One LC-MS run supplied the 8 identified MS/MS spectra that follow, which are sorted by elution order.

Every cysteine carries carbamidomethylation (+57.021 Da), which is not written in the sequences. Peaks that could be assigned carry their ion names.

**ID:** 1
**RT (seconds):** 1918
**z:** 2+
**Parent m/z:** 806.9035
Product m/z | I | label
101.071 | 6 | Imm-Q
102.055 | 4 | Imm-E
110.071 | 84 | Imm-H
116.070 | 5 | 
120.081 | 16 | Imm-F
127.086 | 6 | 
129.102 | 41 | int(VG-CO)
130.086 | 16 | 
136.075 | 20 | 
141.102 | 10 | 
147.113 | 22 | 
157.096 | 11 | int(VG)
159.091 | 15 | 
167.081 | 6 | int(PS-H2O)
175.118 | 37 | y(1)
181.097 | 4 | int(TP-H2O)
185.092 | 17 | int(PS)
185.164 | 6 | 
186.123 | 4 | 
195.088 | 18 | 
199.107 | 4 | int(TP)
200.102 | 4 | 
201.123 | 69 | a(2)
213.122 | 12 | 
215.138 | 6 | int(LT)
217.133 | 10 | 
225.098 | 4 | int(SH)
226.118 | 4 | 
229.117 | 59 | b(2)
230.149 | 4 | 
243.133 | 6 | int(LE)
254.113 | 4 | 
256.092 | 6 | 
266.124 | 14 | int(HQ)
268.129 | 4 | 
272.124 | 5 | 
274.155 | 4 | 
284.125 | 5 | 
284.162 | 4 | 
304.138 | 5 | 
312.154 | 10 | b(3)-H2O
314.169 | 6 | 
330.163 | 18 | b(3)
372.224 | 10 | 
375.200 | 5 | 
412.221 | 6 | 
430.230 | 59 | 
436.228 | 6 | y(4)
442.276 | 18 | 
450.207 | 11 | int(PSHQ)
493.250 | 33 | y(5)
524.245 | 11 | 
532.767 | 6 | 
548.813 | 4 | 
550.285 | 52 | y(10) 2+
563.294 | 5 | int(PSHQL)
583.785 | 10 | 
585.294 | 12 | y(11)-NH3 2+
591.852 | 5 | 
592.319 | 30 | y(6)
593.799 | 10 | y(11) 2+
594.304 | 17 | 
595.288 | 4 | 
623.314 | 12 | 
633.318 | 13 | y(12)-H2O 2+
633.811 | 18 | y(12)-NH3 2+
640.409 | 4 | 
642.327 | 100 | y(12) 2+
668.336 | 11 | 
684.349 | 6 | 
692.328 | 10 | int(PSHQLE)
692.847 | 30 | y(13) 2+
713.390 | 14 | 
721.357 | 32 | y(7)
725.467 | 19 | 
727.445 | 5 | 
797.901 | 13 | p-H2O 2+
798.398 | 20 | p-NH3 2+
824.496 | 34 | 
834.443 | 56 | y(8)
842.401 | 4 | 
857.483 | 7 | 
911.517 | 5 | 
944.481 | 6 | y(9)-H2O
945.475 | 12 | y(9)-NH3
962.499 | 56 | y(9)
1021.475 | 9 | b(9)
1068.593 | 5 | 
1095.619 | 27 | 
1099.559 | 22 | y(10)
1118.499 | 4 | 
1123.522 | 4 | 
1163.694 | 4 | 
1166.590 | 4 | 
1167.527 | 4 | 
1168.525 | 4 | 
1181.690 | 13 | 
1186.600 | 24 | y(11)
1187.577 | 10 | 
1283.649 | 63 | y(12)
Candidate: DLTPSHQLEVGGGFR, probability 99%

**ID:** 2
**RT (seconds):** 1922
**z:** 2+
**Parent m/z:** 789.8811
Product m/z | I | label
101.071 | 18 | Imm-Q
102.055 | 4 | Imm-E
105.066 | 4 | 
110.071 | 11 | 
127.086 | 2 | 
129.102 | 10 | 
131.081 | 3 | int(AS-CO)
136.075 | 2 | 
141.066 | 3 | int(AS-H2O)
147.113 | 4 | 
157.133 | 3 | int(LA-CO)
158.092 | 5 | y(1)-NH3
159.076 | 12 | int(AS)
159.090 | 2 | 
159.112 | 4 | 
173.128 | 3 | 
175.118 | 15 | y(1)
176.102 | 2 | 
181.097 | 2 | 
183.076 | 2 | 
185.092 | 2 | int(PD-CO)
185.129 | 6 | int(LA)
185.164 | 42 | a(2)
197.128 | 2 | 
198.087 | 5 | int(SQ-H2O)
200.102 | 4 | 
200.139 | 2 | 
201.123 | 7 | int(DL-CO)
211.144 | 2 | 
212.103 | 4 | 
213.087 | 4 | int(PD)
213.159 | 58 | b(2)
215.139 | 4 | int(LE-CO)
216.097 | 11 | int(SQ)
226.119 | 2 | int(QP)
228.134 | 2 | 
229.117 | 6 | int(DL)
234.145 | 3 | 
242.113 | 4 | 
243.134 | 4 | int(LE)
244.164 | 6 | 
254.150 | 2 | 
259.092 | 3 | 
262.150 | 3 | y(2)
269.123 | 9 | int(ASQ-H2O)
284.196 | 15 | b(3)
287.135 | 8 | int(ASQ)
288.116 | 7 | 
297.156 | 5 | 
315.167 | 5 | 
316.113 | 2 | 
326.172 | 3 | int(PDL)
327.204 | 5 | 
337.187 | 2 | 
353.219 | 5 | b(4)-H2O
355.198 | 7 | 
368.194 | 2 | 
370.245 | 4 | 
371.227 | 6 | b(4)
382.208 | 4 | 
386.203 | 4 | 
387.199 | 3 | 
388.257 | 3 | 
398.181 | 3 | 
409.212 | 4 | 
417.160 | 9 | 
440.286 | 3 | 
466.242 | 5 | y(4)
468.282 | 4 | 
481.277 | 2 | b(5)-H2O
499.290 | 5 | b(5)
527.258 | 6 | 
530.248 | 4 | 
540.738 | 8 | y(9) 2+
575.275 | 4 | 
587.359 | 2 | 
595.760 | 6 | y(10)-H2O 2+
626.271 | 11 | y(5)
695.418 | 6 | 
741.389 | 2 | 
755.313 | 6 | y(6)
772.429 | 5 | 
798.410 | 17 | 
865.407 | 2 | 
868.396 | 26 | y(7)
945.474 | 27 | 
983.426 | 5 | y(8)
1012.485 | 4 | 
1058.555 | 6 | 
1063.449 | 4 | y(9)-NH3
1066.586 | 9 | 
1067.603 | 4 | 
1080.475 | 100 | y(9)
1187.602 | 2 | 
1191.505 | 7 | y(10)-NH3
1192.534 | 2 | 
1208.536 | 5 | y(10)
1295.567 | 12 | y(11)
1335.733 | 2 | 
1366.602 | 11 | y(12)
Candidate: VLASQPDLECGFSR, probability 99%

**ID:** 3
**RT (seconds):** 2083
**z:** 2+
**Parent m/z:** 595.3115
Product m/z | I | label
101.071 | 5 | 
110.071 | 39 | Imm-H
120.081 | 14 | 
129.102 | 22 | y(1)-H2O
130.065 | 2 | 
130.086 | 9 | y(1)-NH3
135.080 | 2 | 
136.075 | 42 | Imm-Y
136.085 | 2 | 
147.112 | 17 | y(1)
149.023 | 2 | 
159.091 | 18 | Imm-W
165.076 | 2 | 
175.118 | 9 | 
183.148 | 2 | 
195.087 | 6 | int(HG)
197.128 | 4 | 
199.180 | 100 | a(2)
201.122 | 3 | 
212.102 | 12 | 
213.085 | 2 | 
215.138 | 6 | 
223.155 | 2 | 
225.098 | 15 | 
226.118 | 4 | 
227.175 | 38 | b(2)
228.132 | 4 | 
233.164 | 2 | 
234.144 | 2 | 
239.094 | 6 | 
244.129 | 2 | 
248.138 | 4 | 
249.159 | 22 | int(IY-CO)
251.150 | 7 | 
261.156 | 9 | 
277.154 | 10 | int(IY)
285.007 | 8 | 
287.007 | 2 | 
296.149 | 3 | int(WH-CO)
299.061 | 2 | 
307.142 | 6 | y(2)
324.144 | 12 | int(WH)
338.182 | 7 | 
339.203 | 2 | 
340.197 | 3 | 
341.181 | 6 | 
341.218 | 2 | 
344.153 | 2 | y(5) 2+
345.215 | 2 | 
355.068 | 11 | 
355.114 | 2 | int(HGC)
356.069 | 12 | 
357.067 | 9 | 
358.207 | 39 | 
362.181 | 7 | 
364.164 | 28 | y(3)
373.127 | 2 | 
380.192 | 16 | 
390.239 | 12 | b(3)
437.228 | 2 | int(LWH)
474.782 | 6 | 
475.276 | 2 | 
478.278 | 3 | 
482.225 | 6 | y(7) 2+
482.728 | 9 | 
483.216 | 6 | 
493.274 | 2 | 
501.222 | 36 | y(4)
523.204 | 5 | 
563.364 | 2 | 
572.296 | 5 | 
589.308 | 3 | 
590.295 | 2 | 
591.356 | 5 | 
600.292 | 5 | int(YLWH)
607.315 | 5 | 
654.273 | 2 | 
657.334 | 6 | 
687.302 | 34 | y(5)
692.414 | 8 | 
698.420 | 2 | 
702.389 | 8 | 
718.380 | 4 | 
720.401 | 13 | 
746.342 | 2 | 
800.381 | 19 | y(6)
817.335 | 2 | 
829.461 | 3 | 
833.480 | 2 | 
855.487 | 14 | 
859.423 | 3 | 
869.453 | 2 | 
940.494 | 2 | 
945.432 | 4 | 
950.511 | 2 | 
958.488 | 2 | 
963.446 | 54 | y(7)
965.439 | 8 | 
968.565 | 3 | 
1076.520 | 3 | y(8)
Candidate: LIYLWHGCK, probability 99%

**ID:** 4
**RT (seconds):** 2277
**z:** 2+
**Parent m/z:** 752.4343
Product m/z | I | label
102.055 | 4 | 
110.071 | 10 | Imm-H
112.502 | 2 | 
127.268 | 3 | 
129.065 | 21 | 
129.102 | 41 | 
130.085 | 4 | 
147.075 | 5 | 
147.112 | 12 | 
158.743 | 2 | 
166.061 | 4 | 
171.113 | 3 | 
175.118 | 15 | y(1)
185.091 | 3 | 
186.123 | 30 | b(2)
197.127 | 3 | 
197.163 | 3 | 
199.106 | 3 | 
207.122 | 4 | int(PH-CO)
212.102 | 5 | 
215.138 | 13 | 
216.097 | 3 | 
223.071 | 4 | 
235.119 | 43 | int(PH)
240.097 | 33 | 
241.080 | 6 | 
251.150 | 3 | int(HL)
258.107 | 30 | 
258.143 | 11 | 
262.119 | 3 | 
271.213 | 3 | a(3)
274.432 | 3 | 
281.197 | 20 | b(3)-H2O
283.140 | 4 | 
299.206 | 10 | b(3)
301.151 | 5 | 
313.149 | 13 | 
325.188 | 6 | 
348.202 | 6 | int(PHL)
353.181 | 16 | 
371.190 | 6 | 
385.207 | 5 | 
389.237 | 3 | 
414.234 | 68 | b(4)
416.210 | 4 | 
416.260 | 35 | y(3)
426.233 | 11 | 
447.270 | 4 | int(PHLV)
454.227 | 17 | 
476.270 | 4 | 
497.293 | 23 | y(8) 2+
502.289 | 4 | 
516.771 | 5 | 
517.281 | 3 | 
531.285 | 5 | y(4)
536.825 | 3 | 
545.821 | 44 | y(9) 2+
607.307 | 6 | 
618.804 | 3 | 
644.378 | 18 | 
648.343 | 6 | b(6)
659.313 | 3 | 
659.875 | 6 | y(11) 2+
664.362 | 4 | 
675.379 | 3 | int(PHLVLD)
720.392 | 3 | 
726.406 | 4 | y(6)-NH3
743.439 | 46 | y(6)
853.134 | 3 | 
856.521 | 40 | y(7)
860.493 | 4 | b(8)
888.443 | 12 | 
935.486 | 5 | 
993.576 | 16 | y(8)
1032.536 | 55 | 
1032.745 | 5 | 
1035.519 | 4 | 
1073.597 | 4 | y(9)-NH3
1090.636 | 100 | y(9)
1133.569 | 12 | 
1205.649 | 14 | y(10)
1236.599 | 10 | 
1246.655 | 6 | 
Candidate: GKLDPHLVLDQLR, probability 99%
Looks chimeric with: EQLTPSQIMSLEK [z=2] - y(1) 147.112, b(2) 258.107, b(3) 371.190, y(3) 389.237, y(4) 476.270, y(5) 607.307, y(6) 720.392, y(8) 935.486, y(9) 1032.536

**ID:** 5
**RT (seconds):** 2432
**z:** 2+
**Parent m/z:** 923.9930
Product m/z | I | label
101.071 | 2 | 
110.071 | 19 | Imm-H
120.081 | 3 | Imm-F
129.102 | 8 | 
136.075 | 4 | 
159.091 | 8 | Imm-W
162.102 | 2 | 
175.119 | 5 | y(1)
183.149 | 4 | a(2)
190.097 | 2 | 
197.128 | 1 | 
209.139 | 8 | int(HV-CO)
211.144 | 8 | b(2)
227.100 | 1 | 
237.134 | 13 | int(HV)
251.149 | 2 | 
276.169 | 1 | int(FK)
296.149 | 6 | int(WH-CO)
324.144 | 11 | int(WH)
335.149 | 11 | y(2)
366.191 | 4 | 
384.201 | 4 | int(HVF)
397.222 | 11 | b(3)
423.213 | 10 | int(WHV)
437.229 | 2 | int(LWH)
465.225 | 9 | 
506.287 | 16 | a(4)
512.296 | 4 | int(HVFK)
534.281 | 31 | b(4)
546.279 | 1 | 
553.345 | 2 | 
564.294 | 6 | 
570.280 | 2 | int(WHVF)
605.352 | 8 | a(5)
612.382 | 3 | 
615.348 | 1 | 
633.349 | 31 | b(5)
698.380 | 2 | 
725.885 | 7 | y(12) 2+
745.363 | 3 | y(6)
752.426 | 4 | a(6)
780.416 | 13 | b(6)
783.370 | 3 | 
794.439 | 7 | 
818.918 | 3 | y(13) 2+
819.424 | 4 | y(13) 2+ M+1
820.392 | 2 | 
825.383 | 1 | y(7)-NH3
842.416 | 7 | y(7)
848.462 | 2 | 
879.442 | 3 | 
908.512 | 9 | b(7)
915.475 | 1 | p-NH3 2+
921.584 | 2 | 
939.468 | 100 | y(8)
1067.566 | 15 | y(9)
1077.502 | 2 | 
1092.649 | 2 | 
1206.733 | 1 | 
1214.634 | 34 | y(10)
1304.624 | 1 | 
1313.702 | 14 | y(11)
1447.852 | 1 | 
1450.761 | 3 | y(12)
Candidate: PLWHVFKPPPALECR, probability 99%

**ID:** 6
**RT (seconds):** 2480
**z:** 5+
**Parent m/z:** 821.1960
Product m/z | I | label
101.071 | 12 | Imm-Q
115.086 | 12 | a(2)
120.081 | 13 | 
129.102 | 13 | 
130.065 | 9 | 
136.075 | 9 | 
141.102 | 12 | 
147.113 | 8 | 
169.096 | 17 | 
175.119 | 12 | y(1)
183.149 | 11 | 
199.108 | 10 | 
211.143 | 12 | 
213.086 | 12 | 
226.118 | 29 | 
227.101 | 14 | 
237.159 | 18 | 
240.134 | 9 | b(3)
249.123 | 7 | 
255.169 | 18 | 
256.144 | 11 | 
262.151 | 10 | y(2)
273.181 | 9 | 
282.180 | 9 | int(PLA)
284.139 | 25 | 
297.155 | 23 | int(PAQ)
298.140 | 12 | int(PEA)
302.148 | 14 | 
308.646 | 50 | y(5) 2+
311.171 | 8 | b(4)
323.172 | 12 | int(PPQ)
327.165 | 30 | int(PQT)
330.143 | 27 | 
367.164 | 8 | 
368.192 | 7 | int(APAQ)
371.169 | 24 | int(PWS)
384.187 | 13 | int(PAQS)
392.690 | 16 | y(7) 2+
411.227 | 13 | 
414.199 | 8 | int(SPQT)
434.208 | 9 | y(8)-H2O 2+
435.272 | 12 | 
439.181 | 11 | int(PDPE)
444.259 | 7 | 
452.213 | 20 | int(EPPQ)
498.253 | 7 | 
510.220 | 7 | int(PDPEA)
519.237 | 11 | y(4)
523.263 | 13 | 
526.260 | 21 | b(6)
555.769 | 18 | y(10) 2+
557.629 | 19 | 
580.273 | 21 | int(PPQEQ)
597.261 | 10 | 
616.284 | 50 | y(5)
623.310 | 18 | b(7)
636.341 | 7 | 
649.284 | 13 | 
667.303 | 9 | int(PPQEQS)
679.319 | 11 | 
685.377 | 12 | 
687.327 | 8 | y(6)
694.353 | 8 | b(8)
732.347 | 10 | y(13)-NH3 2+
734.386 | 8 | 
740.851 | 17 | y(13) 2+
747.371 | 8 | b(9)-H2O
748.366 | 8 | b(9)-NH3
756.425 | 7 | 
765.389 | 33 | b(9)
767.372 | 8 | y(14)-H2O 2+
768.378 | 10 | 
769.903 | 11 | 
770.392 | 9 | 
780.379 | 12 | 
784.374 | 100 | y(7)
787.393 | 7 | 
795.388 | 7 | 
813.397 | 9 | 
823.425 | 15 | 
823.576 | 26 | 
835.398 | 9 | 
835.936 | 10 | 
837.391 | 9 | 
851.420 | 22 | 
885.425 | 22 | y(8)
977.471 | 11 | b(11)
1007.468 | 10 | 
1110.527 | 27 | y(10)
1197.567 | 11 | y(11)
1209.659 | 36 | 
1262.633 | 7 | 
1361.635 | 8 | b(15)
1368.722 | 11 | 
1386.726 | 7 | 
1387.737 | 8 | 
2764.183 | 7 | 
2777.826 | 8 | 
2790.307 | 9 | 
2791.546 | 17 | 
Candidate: AAPAQSPAAPDPEASPLAEPPQEQSLAPWSPQTPAPPCSR, probability 90%

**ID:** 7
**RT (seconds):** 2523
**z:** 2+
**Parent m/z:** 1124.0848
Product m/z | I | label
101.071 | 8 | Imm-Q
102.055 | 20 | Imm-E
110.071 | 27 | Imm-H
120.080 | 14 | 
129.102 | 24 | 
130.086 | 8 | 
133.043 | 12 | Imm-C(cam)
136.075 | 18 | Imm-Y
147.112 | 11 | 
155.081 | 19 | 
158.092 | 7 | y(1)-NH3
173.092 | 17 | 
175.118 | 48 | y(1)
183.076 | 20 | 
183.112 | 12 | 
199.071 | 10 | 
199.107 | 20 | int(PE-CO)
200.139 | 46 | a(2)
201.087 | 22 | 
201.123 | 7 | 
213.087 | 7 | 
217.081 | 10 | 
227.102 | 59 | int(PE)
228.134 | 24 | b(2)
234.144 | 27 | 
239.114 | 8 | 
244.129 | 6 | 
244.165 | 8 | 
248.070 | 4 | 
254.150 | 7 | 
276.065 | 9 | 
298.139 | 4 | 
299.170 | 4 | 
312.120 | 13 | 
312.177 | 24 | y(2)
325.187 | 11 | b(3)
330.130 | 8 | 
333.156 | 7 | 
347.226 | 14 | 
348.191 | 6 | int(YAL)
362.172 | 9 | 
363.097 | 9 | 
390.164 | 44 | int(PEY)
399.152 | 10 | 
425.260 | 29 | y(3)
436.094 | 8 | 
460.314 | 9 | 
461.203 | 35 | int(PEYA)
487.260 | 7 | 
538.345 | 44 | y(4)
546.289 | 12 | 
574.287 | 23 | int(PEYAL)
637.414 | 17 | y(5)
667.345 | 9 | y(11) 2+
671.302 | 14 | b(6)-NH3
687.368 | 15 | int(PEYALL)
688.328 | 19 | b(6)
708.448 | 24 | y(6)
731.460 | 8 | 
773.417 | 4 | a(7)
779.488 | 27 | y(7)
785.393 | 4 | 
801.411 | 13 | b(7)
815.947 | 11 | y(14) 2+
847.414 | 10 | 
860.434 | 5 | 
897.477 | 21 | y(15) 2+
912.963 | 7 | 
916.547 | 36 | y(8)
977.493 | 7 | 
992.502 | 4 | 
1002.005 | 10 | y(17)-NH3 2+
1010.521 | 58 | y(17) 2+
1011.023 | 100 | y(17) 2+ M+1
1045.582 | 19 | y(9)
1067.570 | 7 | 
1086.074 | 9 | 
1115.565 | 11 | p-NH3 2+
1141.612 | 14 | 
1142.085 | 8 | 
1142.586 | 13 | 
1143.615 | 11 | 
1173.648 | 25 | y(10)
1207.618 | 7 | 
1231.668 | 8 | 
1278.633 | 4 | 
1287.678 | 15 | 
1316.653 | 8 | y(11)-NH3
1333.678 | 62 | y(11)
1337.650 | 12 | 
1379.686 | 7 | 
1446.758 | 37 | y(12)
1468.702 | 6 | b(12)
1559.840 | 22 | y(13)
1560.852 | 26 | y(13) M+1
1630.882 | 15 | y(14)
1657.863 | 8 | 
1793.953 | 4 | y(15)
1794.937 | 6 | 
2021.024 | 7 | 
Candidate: NLPEYALLCQEHAAVLLHR, probability 99%

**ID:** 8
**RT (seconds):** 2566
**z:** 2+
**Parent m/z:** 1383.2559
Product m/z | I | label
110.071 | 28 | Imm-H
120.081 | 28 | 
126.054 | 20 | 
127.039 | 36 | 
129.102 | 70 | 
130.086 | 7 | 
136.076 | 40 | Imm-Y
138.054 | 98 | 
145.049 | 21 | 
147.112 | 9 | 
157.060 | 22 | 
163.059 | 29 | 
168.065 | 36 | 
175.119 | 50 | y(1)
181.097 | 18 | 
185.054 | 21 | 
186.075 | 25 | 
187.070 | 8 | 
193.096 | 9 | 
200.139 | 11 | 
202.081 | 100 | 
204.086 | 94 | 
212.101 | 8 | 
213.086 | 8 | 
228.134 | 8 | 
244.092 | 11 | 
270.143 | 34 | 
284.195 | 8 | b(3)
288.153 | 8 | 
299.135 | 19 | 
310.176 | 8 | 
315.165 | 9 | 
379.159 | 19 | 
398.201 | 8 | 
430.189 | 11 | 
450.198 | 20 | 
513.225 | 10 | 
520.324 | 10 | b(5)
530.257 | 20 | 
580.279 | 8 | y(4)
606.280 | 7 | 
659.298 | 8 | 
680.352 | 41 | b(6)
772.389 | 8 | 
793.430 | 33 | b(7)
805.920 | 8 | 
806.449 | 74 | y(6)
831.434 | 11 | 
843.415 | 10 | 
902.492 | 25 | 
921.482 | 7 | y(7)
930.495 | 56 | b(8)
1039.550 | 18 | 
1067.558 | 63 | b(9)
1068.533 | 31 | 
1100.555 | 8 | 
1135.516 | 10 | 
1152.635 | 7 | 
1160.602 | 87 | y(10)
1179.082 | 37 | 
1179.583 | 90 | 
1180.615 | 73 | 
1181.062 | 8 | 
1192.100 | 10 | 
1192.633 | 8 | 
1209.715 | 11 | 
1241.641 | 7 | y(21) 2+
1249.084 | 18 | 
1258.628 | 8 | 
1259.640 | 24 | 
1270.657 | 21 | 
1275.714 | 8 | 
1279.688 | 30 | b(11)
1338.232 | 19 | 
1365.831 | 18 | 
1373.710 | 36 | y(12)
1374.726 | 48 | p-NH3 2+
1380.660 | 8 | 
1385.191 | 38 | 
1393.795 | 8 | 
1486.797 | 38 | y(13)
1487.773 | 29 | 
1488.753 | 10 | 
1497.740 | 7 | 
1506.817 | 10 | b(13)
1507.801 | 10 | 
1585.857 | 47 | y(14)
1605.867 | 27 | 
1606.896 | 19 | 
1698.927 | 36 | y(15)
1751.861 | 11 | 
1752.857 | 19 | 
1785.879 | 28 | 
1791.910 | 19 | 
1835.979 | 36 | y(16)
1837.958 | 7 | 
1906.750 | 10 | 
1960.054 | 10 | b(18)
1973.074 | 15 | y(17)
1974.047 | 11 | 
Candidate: ILGVHCLHHIVLNVPAADLLQYNR, probability 99%

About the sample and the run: The sample comes from Homo sapiens. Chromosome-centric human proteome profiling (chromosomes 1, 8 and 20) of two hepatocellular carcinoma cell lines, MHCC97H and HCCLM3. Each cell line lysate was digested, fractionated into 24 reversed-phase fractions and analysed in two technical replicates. Fragmented using HCD.